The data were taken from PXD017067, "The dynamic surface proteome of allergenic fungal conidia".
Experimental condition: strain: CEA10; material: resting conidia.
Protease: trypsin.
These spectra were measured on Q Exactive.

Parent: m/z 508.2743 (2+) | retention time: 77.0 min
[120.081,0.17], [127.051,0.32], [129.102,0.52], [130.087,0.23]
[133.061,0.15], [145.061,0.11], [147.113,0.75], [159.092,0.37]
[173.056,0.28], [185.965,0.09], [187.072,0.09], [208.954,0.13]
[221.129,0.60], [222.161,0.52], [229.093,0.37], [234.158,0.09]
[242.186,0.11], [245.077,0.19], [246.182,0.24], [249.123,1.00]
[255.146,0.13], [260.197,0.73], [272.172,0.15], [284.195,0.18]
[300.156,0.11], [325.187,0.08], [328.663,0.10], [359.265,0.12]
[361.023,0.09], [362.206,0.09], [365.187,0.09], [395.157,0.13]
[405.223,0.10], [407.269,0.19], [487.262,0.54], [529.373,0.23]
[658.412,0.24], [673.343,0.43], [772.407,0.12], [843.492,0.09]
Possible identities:
  GDGQEGLLVK (confidence 99%)
PTMs: none
Molecular formula: C43H74N12O16
Calculated mass: 1014.5346 Da
Explained intensity: 30%
Protein: Autophagy protein Atg27, putative (AFUA_1G15250, Q4WRS6)
Residues: 131-140
Order not fixed by the main ion series: G1-D2, G3-Q4, G6-L7
Explained peaks: [(129.102, "y1-H2O"), (130.087, "y1-NH3"), (145.061, "a2"), (147.113, "y1"), (173.056, "b2"), (246.182, "y2"), (284.195, "int. GLL"), (300.156, "int. EGL"), (359.265, "y3"), (529.373, "y5"), (658.412, "y6"), (843.492, "y8")]